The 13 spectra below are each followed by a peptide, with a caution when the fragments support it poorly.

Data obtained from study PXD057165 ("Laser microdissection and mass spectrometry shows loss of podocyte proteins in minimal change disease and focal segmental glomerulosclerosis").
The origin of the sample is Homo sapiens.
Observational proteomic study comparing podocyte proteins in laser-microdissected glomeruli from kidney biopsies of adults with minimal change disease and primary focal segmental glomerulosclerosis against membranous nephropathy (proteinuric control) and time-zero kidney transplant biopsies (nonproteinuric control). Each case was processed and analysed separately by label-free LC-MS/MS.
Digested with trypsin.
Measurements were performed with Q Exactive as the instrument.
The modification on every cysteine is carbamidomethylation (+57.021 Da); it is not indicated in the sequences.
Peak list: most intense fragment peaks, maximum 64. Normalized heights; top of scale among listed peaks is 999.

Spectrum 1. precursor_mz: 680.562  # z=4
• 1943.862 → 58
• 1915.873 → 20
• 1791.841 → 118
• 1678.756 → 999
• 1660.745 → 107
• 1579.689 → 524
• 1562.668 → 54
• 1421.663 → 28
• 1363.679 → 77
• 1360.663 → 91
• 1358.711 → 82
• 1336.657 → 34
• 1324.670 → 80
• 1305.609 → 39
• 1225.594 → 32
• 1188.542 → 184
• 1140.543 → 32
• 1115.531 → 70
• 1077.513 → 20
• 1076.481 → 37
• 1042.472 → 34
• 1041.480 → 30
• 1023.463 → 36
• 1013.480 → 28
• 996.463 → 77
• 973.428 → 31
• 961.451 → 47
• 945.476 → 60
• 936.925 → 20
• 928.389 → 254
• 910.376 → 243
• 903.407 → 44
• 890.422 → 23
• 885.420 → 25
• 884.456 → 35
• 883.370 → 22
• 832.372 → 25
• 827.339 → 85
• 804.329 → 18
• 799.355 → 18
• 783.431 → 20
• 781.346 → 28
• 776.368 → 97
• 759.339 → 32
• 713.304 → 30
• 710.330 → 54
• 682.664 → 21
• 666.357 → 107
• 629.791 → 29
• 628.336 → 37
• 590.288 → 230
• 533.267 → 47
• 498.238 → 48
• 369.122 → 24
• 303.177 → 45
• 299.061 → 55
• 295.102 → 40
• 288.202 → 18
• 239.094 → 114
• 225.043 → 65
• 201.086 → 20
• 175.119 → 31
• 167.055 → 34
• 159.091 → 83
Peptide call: FNAHGDANTIVCNSK(me)DGGAWGTEQR - high
Peak assignments:
159.091: imm. W
175.119: y_1
303.177: y_2
533.267: y_4
590.288: y_5
710.330: y_13(2+)
713.304: b_7
759.339: y_6-NH3
776.368: y_6
781.346: y_14-H2O(2+)
827.339: b_8
910.376: b_9-H2O
928.389: b_9
936.925: b_18(2+)
961.451: y_9
1013.480: a_10
1023.463: b_10-H2O
1041.480: b_10
1076.481: y_10
1140.543: b_11
1305.609: y_12
1562.668: y_14-NH3
1579.689: y_14
1660.745: y_15-H2O
1678.756: y_15
1791.841: y_16
1915.873: a_19
1943.862: b_19

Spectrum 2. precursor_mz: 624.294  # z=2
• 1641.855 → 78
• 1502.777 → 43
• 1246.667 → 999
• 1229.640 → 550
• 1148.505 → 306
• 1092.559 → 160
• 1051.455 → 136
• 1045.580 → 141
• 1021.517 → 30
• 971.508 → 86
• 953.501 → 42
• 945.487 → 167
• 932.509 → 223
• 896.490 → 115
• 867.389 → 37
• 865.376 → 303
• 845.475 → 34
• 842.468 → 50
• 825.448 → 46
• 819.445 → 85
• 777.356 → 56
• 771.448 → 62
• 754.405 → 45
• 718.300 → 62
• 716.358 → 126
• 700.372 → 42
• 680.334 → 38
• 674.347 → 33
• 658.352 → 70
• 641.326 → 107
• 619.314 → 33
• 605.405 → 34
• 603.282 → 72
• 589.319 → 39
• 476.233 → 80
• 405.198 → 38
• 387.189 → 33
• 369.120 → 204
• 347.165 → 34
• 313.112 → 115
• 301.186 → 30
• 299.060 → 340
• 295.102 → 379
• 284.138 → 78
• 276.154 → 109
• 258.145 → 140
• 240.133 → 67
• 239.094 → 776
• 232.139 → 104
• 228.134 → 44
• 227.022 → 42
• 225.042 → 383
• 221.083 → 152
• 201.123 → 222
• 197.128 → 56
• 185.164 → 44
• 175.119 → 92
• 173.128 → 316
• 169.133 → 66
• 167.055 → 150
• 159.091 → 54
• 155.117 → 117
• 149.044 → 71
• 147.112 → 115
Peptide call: VPWFDQQN(deam)GR - high
Peak assignments:
159.091: imm. W
169.133: a_2
175.119: y_1
197.128: b_2
232.139: y_2
347.165: y_3
603.282: y_5
865.376: y_7
1051.455: y_8
1148.505: y_9

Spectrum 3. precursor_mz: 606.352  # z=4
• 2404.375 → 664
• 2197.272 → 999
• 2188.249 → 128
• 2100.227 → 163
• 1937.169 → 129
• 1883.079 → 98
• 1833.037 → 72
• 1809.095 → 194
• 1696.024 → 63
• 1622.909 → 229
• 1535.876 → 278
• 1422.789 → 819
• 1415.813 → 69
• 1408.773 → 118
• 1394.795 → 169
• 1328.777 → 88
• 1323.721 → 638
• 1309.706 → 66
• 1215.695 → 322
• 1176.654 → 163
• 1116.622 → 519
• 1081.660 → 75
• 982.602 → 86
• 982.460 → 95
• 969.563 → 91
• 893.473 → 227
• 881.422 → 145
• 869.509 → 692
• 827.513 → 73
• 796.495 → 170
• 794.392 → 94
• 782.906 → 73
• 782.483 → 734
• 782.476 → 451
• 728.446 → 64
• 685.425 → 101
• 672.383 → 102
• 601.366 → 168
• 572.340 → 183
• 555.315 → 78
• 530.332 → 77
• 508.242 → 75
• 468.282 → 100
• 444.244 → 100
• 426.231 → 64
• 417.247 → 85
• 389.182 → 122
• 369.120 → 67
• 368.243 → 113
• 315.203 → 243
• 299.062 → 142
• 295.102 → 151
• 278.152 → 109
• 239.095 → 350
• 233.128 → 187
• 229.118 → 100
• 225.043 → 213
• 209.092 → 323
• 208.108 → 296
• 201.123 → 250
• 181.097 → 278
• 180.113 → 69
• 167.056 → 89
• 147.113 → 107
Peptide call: QPPYQLR(me)PSLFVLSPIKEPAK - moderate
Peak assignments:
147.113: y_1
201.123: y_2-NH3
208.108: b_2-H2O
209.092: b_2-NH3
315.203: y_3
389.182: internal-PYQ
426.231: y_4-H2O
444.244: y_4
468.282: internal-PIKE
555.315: y_5-NH3
572.340: y_5
672.383: internal-PYQLR(me)
685.425: y_6
782.476: y_7
869.509: y_8
982.602: y_9
1081.660: y_10
1176.654: b_10-H2O
1323.721: b_11-H2O
1422.789: b_12-H2O
1535.876: b_13-H2O
1622.909: b_14-H2O
1696.024: y_15
1809.095: y_16
1833.037: b_16-H2O
1937.169: y_17
2100.227: y_18
2197.272: y_19

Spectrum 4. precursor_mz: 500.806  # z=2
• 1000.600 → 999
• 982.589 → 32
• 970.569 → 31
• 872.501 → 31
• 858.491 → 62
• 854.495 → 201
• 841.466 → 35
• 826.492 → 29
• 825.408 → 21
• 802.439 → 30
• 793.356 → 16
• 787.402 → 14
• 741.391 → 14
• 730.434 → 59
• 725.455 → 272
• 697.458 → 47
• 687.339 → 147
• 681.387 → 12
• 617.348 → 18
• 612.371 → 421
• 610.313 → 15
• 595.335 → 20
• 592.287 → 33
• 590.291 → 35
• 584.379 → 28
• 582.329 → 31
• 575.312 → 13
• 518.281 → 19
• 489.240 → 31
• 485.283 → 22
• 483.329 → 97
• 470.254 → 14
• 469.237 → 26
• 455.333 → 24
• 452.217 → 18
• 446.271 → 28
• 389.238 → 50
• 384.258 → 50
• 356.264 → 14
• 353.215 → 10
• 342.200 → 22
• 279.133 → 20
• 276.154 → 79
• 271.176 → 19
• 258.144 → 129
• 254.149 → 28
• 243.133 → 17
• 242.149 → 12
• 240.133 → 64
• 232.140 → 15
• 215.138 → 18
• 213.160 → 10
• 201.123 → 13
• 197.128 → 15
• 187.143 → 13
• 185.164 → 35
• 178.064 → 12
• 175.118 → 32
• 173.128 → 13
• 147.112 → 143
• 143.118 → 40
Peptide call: K(me)QLVEIEK - high
Peak assignments:
147.112: y_1
185.164: internal-LV-CO
213.160: internal-LV
215.138: internal-EI-CO
242.149: internal-QL
243.133: internal-EI
254.149: b_2-NH3
258.144: y_2-H2O
271.176: b_2
276.154: y_2
342.200: internal-LVE
356.264: a_3
384.258: b_3
389.238: y_3
455.333: a_4
483.329: b_4
518.281: y_4
584.379: a_5
612.371: b_5
617.348: y_5
697.458: a_6
725.455: b_6
730.434: y_6
841.466: y_7-NH3
854.495: b_7
858.491: y_7
1000.600: p

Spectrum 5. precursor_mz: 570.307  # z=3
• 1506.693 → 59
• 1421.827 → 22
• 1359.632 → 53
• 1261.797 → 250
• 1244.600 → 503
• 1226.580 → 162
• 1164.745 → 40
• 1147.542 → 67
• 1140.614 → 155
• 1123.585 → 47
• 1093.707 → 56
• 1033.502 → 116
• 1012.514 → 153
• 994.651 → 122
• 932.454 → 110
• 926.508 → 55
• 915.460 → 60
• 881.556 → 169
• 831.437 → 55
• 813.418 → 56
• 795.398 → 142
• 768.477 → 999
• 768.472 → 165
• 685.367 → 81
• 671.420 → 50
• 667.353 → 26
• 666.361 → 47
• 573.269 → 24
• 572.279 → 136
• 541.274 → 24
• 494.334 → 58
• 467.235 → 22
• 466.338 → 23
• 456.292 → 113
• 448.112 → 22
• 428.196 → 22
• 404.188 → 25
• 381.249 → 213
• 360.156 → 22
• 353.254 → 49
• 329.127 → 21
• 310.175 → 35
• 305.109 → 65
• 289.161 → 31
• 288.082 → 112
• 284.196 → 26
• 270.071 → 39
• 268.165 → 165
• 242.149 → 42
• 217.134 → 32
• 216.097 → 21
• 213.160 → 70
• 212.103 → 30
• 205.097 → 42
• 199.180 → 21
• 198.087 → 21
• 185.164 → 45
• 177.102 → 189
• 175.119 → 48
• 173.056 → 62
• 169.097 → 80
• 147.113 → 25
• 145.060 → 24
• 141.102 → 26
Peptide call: DGDCPAVLIPSKPLAR - very high
Peak assignments:
145.060: a_2
173.056: b_2
175.119: y_1
268.165: internal-PAV
270.071: b_3-H2O
284.196: internal-AVL
288.082: b_3
329.127: internal-CPA
381.249: internal-PAVL
428.196: internal-CPAV
448.112: b_4
456.292: y_4
494.334: internal-PAVLI
671.420: y_6
768.472: y_7
881.556: y_8
1093.707: y_10
1164.745: y_11
1261.797: y_12
1421.827: y_13

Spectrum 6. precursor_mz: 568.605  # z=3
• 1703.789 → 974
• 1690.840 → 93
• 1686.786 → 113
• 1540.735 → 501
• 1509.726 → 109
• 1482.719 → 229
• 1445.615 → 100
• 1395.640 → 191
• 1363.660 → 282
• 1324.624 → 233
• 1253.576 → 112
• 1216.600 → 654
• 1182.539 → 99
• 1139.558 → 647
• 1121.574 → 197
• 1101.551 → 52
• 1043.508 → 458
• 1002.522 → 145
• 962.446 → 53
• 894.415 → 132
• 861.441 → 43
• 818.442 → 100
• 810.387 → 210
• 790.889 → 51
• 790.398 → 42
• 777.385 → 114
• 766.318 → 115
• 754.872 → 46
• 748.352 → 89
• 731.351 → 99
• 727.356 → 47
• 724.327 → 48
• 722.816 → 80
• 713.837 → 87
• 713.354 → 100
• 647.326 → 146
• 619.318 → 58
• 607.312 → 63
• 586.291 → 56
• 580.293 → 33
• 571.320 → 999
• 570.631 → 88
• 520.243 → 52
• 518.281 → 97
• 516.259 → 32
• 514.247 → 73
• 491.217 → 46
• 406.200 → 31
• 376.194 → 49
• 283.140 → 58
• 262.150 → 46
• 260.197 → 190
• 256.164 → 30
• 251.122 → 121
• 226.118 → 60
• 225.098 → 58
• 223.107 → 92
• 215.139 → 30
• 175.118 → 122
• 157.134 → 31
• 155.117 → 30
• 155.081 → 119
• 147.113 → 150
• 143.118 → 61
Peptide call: YSEK(me)EDKYEEEIK - moderate / YSE(me)KEDKYEEEIK - very low
Too few site-determining ions to place the modification firmly.
Peak assignments (first sequence):
147.113: y_1
223.107: a_2
260.197: y_2
514.247: y_12(3+)
518.281: y_4
520.243: b_8-H2O(2+)
647.326: y_5
727.356: y_11(2+)
766.318: b_6
810.387: y_6
894.415: b_7
1540.735: y_12
1703.789: p

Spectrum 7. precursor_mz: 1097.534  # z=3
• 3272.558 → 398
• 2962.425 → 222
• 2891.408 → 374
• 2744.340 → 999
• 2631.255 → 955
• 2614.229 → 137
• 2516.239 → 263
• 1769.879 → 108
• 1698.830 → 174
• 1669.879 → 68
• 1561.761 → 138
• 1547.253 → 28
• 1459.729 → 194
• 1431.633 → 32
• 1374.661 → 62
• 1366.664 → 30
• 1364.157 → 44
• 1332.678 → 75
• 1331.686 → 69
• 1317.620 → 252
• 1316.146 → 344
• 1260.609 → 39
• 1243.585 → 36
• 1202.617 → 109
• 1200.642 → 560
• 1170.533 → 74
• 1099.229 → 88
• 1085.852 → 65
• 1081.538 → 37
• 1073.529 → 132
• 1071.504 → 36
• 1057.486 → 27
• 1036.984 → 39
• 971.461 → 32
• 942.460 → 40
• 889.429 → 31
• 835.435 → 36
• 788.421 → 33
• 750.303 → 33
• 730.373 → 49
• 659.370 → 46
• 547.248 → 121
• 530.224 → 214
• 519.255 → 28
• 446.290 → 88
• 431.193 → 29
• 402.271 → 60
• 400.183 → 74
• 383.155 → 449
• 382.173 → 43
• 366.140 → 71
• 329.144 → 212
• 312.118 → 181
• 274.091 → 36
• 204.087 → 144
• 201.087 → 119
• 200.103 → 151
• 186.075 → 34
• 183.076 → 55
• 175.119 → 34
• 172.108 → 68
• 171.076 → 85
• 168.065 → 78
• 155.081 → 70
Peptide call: QAEAFLN(deam)NQEYVLAHTEMPTTLEGAEAAIK - low / QAEAFLNN(deam)QEYVLAHTEMPTTLEGAEAAIK - very low
Too few site-determining ions to place the modification firmly.
Peak assignments (first sequence):
172.108: a_2
183.076: b_2-NH3
200.103: b_2
201.087: internal-AE
312.118: b_3-NH3
329.144: b_3
382.173: b_4-H2O
383.155: b_4-NH3
400.183: b_4
402.271: y_4
431.193: internal-MPTT
519.255: a_5
530.224: b_5-NH3
547.248: b_5
659.370: y_7
788.421: y_8
971.461: b_17-H2O(2+)
1036.984: b_18-H2O(2+)
1200.642: y_12
1243.585: b_22-NH3(2+)
1316.146: y_24(2+)
1331.686: y_13
1332.678: y_13 13C
1364.157: y_25-NH3(2+)
1561.761: y_15
1698.830: y_16
1769.879: y_17
2516.239: y_23
2614.229: b_23-H2O
2631.255: y_24
2744.340: y_25
2891.408: y_26
2962.425: y_27

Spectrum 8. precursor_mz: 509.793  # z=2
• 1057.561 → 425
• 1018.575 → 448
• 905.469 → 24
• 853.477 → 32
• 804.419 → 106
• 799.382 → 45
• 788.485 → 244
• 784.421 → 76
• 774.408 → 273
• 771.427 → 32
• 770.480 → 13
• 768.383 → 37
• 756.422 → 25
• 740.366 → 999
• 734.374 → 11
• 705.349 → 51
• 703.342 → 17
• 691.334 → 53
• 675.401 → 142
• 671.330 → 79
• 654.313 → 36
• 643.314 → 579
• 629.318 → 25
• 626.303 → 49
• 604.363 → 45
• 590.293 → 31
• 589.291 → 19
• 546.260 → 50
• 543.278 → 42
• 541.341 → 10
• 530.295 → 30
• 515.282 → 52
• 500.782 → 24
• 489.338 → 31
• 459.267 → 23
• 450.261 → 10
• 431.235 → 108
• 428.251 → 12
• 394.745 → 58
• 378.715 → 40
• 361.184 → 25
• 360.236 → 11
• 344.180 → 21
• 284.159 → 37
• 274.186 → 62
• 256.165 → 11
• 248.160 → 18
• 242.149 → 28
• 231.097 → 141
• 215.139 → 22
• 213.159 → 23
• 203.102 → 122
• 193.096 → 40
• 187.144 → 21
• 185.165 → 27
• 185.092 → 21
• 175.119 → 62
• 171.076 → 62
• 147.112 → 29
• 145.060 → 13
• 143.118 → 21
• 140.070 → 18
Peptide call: TELADK(me)VTK - high
Peak assignments:
147.112: y_1
203.102: a_2
231.097: b_2
248.160: y_2
344.180: b_3
394.745: y_7(2+)
450.261: y_8-H2O(2+)
459.267: y_8(2+)
489.338: y_4
500.782: p-H2O(2+)
604.363: y_5
675.401: y_6
770.480: y_7-H2O
771.427: b_7
788.485: y_7
1018.575: p

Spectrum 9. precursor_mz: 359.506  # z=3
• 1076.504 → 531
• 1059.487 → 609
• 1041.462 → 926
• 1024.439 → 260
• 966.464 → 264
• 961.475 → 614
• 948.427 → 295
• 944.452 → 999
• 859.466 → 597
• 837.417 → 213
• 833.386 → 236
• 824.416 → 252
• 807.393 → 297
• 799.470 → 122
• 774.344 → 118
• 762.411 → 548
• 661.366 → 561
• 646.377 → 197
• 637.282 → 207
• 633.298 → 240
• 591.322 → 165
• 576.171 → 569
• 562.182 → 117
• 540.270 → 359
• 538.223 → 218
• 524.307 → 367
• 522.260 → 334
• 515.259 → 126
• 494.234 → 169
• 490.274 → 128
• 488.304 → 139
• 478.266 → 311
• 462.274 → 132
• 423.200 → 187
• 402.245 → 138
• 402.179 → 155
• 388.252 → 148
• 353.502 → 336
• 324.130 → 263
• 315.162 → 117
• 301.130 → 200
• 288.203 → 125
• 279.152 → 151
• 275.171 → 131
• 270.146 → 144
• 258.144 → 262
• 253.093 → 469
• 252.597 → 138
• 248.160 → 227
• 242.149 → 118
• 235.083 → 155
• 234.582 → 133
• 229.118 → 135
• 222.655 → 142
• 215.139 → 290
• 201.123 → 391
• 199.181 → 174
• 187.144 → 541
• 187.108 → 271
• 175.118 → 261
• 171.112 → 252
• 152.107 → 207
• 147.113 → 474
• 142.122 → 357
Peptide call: DHAVDLIQK and a calcium ion in place of two protons (+37.947 Da), position not fixed by the fragments - high
Peak assignments:
147.113: y_1
235.083: b_2-H2O
253.093: b_2
258.144: y_2-NH3
275.171: y_2
324.130: b_3
353.502: p-H2O(3+)
388.252: y_3
423.200: b_4
576.171: b_5
637.282: y_5-NH3
807.393: y_7-NH3
824.416: y_7
944.452: y_8-NH3
961.475: y_8
1076.504: p

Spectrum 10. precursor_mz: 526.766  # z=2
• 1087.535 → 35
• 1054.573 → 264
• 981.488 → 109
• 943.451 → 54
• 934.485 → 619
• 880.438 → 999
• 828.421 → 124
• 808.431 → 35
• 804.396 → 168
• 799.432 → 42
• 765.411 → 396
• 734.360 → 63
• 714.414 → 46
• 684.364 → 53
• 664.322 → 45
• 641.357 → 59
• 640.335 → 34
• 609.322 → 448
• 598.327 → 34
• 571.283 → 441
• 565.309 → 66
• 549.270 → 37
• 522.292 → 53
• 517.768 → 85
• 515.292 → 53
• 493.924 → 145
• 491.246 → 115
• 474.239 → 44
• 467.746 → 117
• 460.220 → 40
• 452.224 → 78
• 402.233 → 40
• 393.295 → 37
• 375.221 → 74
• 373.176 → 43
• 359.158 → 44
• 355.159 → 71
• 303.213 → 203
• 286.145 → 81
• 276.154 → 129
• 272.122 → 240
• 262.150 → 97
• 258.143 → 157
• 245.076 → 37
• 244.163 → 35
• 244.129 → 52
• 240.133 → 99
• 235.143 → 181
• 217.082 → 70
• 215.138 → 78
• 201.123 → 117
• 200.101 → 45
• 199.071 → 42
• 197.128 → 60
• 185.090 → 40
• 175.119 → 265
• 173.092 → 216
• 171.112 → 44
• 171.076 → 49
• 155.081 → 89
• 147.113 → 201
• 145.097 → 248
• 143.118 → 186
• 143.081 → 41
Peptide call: ATDK(fo)SFVEK - high
Peak assignments:
145.097: a_2
147.113: y_1
155.081: b_2-H2O
173.092: b_2
258.143: y_2-H2O
276.154: y_2
375.221: y_3
491.246: y_8(2+)
522.292: y_4
609.322: y_5
765.411: y_6
880.438: y_7
981.488: y_8

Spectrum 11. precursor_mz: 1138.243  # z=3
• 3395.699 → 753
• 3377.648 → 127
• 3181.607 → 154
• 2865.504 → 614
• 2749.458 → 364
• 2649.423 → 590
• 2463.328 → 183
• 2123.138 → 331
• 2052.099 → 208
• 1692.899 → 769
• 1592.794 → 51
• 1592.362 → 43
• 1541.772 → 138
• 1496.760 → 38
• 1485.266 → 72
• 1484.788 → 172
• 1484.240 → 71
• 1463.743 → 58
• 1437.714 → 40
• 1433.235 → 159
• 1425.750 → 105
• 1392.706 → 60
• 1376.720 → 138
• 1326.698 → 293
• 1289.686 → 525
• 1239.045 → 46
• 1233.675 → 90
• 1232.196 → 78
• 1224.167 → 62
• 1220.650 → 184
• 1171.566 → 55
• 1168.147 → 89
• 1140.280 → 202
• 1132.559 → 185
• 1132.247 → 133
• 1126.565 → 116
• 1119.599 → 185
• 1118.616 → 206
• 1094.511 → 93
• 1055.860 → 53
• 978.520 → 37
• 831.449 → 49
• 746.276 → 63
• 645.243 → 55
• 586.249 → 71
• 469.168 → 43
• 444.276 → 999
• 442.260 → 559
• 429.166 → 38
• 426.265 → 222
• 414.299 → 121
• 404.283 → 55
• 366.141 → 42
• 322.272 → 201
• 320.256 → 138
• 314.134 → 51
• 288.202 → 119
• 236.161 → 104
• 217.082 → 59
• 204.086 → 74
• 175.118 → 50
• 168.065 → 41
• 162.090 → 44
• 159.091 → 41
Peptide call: ETTDTDTADQVIASFK(me)VLAGDKNFITAEELR - moderate
Peak assignments:
175.118: y_1
288.202: y_2
314.134: b_3-H2O
429.166: b_4-H2O
645.243: b_6-H2O
746.276: b_7-H2O
831.449: y_7
978.520: y_8
1118.616: y_20(2+)
1132.247: p-H2O(3+)
1132.559: p-NH3(3+)
1168.147: y_21(2+)
1220.650: y_10
1232.196: y_22(2+)
1289.686: y_23(2+)
1392.706: y_12
1433.235: y_26(2+)
1463.743: y_13
2052.099: y_18
2123.138: y_19
2463.328: y_22
2649.423: y_24
2865.504: y_26

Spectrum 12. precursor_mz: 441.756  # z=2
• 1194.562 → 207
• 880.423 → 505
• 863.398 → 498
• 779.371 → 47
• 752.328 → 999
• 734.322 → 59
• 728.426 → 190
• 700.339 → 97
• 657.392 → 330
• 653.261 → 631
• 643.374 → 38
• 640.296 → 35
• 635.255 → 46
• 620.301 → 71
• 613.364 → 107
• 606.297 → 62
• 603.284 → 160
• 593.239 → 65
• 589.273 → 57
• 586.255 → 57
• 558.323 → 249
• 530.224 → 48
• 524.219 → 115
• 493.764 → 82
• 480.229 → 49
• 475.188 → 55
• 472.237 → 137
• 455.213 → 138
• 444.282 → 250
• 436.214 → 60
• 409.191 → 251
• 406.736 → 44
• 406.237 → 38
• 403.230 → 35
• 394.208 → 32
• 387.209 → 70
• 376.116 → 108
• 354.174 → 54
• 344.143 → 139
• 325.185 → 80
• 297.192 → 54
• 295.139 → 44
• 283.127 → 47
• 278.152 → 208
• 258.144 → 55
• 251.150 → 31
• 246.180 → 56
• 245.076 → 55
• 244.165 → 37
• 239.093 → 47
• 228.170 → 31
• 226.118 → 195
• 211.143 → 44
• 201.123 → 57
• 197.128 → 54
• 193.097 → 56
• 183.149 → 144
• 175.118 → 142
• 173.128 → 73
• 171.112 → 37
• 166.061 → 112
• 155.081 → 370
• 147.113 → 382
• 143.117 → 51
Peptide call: (+26)-AGAVNPTVK - moderate
Peak assignments:
147.113: y_1
155.081: b_2
226.118: b_3
228.170: y_2-H2O
246.180: y_2
297.192: a_4
325.185: b_4
444.282: y_4
558.323: y_5
620.301: b_7-NH3
657.392: y_6
728.426: y_7

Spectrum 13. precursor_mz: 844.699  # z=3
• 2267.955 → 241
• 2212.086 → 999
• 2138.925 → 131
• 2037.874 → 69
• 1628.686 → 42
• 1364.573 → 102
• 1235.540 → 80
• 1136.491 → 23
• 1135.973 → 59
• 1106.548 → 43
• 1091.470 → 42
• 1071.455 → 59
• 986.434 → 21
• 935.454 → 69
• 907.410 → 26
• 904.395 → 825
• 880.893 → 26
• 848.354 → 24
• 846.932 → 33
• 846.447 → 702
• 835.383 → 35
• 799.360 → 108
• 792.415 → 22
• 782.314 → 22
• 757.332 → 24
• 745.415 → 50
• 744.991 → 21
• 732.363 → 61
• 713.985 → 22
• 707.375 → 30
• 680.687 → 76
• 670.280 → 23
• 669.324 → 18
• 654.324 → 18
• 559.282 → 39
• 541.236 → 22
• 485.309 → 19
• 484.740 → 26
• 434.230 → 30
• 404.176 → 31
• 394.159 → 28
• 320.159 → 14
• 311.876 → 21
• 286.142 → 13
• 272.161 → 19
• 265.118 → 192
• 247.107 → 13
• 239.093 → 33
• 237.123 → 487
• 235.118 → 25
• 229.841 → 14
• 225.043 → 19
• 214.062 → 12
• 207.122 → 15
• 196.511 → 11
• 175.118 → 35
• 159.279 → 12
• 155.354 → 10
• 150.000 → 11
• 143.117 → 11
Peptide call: TYETTLEK(me)CCAAADPHECYAK - very low / TYETTLE(me)KCCAAADPHECYAK - very low
Too few site-determining ions to place the modification firmly.
Peak assignments (first sequence):
207.122: internal-PH-CO
235.118: internal-PH
237.123: a_2
247.107: b_2-H2O
265.118: b_2
272.161: internal-EK(me)
394.159: b_3
404.176: y_6(2+)
541.236: y_4
670.280: y_5
757.332: b_13(2+)
904.395: y_7
1628.686: b_14
2037.874: y_17
2138.925: y_18
2267.955: y_19